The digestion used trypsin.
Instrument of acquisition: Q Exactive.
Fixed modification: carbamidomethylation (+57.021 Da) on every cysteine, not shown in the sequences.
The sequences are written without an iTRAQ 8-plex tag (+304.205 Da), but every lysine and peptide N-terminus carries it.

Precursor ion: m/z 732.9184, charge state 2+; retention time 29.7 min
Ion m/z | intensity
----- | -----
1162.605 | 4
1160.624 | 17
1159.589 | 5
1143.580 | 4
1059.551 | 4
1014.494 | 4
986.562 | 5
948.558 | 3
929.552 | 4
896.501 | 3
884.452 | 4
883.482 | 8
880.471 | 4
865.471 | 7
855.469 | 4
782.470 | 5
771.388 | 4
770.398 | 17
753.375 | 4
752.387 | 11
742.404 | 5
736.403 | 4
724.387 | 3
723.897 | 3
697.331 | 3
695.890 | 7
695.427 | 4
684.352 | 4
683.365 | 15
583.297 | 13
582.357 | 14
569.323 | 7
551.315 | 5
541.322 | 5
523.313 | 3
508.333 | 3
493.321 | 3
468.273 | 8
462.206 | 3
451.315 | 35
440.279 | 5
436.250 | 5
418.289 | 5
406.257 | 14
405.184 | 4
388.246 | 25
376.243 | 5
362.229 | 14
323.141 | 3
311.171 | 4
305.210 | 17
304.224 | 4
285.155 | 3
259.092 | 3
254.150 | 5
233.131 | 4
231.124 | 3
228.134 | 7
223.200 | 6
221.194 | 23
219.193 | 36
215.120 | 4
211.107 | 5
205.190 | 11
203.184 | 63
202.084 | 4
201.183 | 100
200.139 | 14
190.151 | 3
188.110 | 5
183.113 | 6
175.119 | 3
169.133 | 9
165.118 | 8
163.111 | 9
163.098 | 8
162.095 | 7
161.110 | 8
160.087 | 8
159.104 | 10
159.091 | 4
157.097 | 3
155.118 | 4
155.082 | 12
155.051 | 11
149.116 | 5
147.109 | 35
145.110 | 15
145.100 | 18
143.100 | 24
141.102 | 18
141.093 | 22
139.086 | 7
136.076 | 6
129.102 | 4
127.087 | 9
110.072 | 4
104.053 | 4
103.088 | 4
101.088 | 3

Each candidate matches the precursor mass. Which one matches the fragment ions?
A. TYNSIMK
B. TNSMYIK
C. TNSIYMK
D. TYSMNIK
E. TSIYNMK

Option: A; peptide: TYNSIMK. Tally of matched b and y ions: 9 for A, 2 for B, 4 for C, 4 for D and 4 for E.

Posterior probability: 0.98
Assigned peaks:
451.315,y(1)
770.398,b(4)
305.210,cleaved tag
683.365,b(3)
582.357,y(2)
406.257,b(1)
752.387,b(4)-H2O
883.482,b(5)
569.323,b(2)
865.471,b(5)-H2O
136.076,Y immonium
551.315,b(2)-H2O
742.404,a(4)
782.470,y(4)
541.322,a(2)
753.375,b(4)-NH3
104.053,M immonium
896.501,y(5)